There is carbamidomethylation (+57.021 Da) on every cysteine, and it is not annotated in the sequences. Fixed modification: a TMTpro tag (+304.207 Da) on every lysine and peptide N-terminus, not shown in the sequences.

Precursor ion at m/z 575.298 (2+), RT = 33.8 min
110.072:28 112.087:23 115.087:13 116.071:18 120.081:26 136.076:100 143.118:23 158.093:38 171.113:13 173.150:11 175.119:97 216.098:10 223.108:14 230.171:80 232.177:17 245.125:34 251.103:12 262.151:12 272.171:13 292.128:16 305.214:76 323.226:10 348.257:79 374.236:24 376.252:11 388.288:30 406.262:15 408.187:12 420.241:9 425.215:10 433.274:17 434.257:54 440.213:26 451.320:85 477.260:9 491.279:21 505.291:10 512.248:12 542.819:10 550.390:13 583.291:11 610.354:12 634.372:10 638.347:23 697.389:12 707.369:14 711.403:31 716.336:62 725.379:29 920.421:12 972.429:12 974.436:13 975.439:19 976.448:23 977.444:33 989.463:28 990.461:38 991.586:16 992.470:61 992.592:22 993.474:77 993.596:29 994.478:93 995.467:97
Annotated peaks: {"175.12": "y1+ +R", "262.15": "y2+ +S", "425.22": "y3+ +Y", "512.25": "y4+ +S", "716.34": "y6+ +GF", "434.26": "b1+ +E", "491.28": "b2+ +G", "638.35": "b3+ +F", "725.38": "b4+ +S", "158.09": "y1-NH3+", "245.13": "y2-NH3+", "408.19": "y3-NH3+", "707.37": "b4-H2O+", "406.26": "a1+", "610.35": "a3+", "697.39": "a4+", "292.13": "internal GFS", "112.09": "immonium R-NH3", "120.08": "immonium F", "136.08": "immonium Y", "305.21": "intact tag"}
Sequences that fit:
* EGFSYSR (prob. 0.99)
PTMs: only the fixed ones | Calculated monoisotopic mass: 1148.5787 Da | Backbone bonds with an ion: 6 of 6 | Order taken from the database: none

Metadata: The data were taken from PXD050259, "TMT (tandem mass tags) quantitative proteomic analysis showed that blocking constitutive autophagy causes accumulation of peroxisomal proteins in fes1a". In terms of species, the sample is from Arabidopsis thaliana. Conditions of this sample: material: seedlings; medium: MS solid medium. Cleavage enzyme: trypsin. Mass spectrometer Q Exactive HF, fragmentation HCD.